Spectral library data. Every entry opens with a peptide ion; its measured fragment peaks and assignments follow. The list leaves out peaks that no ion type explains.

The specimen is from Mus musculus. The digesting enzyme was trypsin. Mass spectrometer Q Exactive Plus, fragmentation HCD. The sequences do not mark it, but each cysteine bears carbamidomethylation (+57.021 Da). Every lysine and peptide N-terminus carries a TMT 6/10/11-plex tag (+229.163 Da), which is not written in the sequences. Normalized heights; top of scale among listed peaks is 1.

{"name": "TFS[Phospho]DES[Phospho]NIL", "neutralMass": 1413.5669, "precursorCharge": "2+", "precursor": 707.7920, "mz": [102.055,120.081,230.171,245.187,331.218,478.287,547.310,662.335,760.309,791.375,889.351,958.377,1072.422], "intensity": [0.284,0.348,0.234,0.153,0.164,0.130,0.079,1.000,0.158,0.296,0.303,0.207,0.594], "label": ["imm(E)","imm(F)","tag ion","y2","b1","b2","b3-98","b4-98","b4","b5-98","b5","b6-98","b7-98"]}
ID confidence: high, 99%

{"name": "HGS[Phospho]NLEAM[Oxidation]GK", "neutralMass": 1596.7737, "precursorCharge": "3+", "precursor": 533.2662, "mz": [102.055,110.072,230.170,258.671,290.669,304.161,353.148,360.702,367.229,376.276,409.690,425.225,433.297,460.744,493.267,516.335,580.334,587.372,607.315,651.370,705.288,716.411,720.399,849.443], "intensity": [0.137,0.563,1.000,0.153,0.147,0.598,0.081,0.155,0.163,0.563,0.072,0.178,0.688,0.076,0.129,0.189,0.154,0.298,0.307,0.180,0.067,0.107,0.158,0.112], "label": ["imm(E)","imm(H)","tag ion","y3-64^2+","y3^2+","b4-98^2+","b4^2+","b5-98^2+","b1","y1","b5^2+","b6-98^2+","y2","b7-98^2+","b3-98","y3-64","y3","y4-64","b4-98","y4","b4","y5-64","b5-98","b6-98"]}
ID confidence: high, 99%

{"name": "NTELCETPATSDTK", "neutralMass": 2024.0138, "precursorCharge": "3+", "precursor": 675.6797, "mz": [102.055,133.043,141.102,169.097,173.092,199.108,230.170,252.134,270.145,290.080,373.116,376.276,391.128,445.260,465.759,472.205,474.764,477.324,546.311,574.303,592.352,659.393,661.376,679.383,687.388,762.421,763.407,780.430,819.426,833.459,847.418,851.470,930.511,948.518,976.458,1059.500,1077.508], "intensity": [0.377,0.362,0.348,0.514,0.061,0.065,0.845,0.136,0.304,0.209,0.103,0.557,0.103,0.130,0.318,0.089,0.360,0.941,0.087,0.908,0.495,0.135,0.095,0.730,1.000,0.096,0.061,0.755,0.116,0.081,0.433,0.250,0.167,0.872,0.670,0.168,0.558], "label": ["imm(E)","imm(C(cam))","PA-28 internal","PA internal","AT internal","TP internal","tag ion","TPA-18 internal","TPA internal","CE internal","CET-18 internal","y1","CET internal","b2","y7-18^2+","PATSD internal","y7^2+","y2","a3","b3","y3","a4","y4-18","y4","b4","y5-18","y5-17","y5","a5","y6-18","b5","y6","y7-18","y7","b6","b7-18","b7"]}
ID confidence: high, 99%